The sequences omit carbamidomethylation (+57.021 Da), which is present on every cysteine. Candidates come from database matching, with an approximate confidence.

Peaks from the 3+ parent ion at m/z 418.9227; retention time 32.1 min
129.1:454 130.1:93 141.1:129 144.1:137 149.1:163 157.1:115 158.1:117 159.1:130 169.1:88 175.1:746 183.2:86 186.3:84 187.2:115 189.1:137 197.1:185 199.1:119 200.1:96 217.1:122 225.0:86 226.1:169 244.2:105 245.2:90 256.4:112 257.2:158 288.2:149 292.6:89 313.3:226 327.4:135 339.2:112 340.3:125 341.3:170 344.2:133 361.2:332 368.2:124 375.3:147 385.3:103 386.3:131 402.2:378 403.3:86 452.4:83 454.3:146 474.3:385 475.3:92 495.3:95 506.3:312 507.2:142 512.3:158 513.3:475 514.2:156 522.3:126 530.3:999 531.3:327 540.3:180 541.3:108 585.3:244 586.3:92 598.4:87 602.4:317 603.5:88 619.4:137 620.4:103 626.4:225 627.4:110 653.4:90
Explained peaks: 175.1 (y(1)); 288.2 (y(2)); 402.2 (y(3)); 530.3 (y(4)); 403.3 (y(3) iso1); 531.3 (y(4) iso1)
Proposed peptides:
1. QLQLELKNLR, 0.99
Modifications: none
Precursor error: +0.6 ppm
Backbone bonds with an ion: 4 of 9
Protein match: Coronin-2B (CORO2B, Q9UQ03)
Position in protein: 465-474
Stretches of unproven order: Q1-L6

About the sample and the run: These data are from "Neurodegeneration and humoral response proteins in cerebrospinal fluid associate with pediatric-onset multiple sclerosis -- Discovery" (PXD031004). Organism: Homo sapiens. Sample details: material: cerebrospinal fluid; time: first demyelinating attack. The peptides come from proteins digested with trypsin. Measured on Orbitrap Fusion. Expect fragment mass errors of up to 0.5 m/z.